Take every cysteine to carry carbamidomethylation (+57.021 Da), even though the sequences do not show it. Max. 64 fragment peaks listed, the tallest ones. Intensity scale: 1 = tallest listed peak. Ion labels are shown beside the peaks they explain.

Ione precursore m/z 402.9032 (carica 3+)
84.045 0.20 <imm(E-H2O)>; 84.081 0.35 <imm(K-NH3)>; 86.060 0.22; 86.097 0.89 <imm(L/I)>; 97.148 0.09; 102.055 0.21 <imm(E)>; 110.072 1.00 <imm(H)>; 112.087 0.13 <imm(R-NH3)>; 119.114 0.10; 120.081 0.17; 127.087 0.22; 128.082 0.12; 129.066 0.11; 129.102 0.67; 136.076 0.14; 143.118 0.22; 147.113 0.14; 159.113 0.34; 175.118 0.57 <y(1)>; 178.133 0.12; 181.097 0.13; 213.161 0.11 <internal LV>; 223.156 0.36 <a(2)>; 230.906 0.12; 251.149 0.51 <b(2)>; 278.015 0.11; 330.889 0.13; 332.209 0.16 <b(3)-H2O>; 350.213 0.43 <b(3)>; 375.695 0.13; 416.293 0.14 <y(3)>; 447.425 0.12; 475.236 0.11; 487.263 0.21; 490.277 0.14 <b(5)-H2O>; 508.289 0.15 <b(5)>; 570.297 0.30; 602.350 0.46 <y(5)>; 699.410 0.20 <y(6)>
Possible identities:
1. HLVASPGEIKR (0.98)
Modified residues: none; Formula: C53H91N17O15; Calculated monoisotopic mass: 1205.6881 Da; Precursor mass error: -0.2 ppm; Intensity explained: 60%; Bond coverage: 6 of 10; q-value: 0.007; Precursor neutral mass: 1205.688 Da; Order taken from the database: H1-L2, A4-S5, G7-E8, I9-K10

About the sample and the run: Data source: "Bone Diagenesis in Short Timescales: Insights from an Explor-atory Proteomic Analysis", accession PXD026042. The biological source of the sample is Rattus rattus. The sample: material: limb bone; extract: acid-insoluble guanidine hydrochloride extract. The sample was digested using trypsin. Mass spectrometer: Q Exactive HF.